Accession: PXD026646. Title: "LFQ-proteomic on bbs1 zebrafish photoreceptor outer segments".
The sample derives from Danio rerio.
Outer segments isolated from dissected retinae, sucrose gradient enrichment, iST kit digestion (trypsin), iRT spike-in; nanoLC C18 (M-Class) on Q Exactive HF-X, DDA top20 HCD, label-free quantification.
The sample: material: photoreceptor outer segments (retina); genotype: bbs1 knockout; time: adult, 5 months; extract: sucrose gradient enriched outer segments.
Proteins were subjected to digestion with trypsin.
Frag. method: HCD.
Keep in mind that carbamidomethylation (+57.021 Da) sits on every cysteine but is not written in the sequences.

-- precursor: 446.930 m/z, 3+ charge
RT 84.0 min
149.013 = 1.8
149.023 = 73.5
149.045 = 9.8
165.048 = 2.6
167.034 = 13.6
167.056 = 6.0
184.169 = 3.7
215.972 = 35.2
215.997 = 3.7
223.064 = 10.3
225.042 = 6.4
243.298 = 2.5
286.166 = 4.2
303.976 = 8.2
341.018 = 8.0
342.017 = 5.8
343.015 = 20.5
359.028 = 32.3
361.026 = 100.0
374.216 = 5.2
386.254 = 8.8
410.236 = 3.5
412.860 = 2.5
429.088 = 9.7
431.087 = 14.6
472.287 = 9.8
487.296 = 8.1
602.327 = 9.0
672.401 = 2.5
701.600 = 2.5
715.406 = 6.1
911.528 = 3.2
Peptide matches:
1. AAATIPVLDLAQR: probable, 90%
Chemical formula: C59H103N17O18; Calculated mass: 1337.7667 Da; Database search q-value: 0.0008; Protein: NADH dehydrogenase [ubiquinone] flavoprotein 2, mitochondrial (ndufv2, Q6PBX8); Species: Danio rerio; Measured neutral mass: 1337.768 Da
Peak labels:
y3: 374.216
b5-H2O: 410.236
y4: 487.296
y5: 602.327
y6: 715.406
y8: 911.528